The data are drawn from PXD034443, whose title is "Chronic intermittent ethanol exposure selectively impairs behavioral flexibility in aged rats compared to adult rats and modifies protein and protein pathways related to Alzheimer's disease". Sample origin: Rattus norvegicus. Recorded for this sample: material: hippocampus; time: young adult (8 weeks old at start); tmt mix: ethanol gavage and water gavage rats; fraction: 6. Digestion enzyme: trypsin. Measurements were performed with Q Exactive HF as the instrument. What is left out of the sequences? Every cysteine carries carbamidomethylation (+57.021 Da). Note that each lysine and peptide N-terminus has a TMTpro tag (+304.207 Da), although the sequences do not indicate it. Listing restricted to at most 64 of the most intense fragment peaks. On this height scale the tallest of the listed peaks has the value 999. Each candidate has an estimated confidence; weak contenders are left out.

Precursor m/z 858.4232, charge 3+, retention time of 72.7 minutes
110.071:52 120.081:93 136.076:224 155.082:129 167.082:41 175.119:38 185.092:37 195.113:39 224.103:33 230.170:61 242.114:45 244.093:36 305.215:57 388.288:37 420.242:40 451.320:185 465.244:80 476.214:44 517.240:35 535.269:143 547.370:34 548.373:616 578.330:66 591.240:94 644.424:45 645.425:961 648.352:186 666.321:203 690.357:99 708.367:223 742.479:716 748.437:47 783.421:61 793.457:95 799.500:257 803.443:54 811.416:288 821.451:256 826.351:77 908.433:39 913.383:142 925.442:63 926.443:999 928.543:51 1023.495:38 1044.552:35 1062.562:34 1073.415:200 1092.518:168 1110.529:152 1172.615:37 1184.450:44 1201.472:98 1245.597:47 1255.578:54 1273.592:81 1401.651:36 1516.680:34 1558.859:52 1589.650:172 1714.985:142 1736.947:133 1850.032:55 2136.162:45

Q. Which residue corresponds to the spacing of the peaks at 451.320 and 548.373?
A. The residue matching the gap of 97.053 is proline (P), residue mass 97.053.

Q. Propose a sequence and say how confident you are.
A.
  DDLYDPSYQDEEGPPPK, probability 99%

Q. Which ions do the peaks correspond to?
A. 136.076 immonium Y | 155.082 int GP | 167.082 int PS-H2O | 185.092 int PS | 195.113 int PP | 244.093 int QD | 305.215 whole tag | 420.242 b1 | 451.320 y1 | 476.214 int PSYQ | 535.269 b2 | 548.373 y2 | 591.240 int PSYQD | 645.425 y3 | 648.352 b3 | 742.479 y4 | 783.421 a4 | 799.500 y5 | 811.416 b4 | 908.433 b5-H2O | 926.443 b5 | 928.543 y6 | 1023.495 b6 | 1092.518 b7-H2O | 1110.529 b7 | 1172.615 y8 | 1245.597 a8 | 1255.578 b8-H2O | 1273.592 b8 | 1401.651 b9 | 1516.680 b10

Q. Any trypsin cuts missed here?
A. No.

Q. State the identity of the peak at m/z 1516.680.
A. m/z 1516.680 is b10: the first 10 residues (DDLYDPSYQD), charge 1+.

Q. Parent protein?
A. Stearoyl-CoA desaturase 2 (Scd2, Q6P7B9), residues 51 to 67.